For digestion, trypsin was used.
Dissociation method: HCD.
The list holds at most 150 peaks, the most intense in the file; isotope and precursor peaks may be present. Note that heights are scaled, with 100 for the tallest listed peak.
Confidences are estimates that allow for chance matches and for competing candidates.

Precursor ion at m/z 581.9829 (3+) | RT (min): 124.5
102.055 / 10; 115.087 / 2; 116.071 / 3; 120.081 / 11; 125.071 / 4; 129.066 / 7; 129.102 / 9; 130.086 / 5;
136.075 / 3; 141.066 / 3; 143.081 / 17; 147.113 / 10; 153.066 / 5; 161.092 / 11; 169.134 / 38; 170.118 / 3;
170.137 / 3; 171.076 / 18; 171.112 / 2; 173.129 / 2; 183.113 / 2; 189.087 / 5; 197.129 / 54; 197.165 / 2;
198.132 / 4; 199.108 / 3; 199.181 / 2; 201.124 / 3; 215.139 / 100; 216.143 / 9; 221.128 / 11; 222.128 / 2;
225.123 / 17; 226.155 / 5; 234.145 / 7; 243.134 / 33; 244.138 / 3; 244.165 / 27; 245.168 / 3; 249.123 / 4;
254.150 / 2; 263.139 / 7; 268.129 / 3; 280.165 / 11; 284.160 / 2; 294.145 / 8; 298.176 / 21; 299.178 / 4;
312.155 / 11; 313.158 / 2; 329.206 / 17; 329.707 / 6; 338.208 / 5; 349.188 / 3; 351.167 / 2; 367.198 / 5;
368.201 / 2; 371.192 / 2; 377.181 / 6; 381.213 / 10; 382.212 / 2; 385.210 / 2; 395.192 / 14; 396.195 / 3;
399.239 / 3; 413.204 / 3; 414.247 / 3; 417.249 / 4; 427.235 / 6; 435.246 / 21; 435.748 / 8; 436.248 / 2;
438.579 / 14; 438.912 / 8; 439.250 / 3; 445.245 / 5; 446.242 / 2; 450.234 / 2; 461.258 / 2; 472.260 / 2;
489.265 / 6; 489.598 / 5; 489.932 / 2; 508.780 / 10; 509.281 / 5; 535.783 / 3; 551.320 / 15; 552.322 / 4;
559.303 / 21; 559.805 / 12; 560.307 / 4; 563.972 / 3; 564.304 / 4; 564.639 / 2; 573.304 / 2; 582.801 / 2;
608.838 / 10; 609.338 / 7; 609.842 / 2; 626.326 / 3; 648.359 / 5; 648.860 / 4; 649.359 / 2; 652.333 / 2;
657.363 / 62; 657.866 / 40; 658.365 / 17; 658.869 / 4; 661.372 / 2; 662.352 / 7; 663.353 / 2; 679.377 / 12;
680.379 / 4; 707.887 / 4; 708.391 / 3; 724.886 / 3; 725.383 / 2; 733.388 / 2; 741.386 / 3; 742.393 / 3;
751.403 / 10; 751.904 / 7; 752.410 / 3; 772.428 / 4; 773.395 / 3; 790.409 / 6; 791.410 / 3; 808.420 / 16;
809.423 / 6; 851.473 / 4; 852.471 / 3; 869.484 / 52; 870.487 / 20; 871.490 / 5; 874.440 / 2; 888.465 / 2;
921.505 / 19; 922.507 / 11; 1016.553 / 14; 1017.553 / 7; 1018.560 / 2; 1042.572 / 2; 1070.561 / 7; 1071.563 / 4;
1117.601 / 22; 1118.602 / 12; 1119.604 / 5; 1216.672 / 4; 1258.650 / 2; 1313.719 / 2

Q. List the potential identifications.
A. ELSTPVTFPDGRSLPK
Posterior probability: 99%

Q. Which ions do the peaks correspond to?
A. 102.055 is a1, 120.081 is Imm-F, 129.102 is y1-H2O, 130.086 is y1-NH3, 147.113 is y1, 161.092 is internal-ST-CO, 169.134 is internal-PV-CO, 170.137 is internal-PV-CO 13C, 171.076 is internal-ST-H2O, 171.112 is internal-TP-CO, 173.129 is internal-LS-CO, 183.113 is internal-LS-H2O, 189.087 is internal-ST, 197.129 is internal-PV, 198.132 is internal-PV 13C, 199.108 is internal-TP, 201.124 is internal-LS, 215.139 is a2, 216.143 is a2 13C, 221.128 is internal-TF-CO, 225.123 is b2-H2O, 226.155 is y2-H2O, 243.134 is b2, 244.138 is b2 13C, 244.165 is y2, 245.168 is y2 13C, 249.123 is internal-TF, 280.165 is internal-TPV-H2O, 298.176 is internal-TPV, 299.178 is internal-TPV 13C, 312.155 is b3-H2O, 313.158 is b3-H2O 13C, 329.206 is y6++, 329.707 is y6++ 13C, 385.210 is internal-STPV, 413.204 is b4-H2O, 414.247 is internal-GRSL, 435.246 is y8++, 435.748 is y8++ 13C, 436.248 is y8++ 13C2, 445.245 is internal-PVTF, 472.260 is y13+++, 508.780 is y9++, 509.281 is y9++ 13C, 559.303 is y10++, 559.805 is y10++ 13C, 560.307 is y10++ 13C2, 608.838 is y11++, 609.338 is y11++ 13C, 609.842 is y11++ 13C2, 626.326 is internal-PDGRSL, 648.359 is y12-H2O++, 648.860 is y12-H2O++ 13C, 649.359 is y12-H2O++ 13C2, 657.363 is y12++, 657.866 is y12++ 13C, 658.365 is y12++ 13C2, 658.869 is y12++ 13C3, 707.887 is y13++, 708.391 is y13++ 13C, 751.403 is y14++, 751.904 is y14++ 13C, 752.410 is y14++ 13C2, 772.428 is y7, 790.409 is b15-H2O++, 851.473 is y8-H2O, 852.471 is y8-H2O 13C, 869.484 is y8, 870.487 is y8 13C, 871.490 is y8 13C2, 1016.553 is y9, 1017.553 is y9 13C, 1018.560 is y9 13C2, 1117.601 is y10, 1118.602 is y10 13C, 1119.604 is y10 13C2, 1216.672 is y11, 1313.719 is y12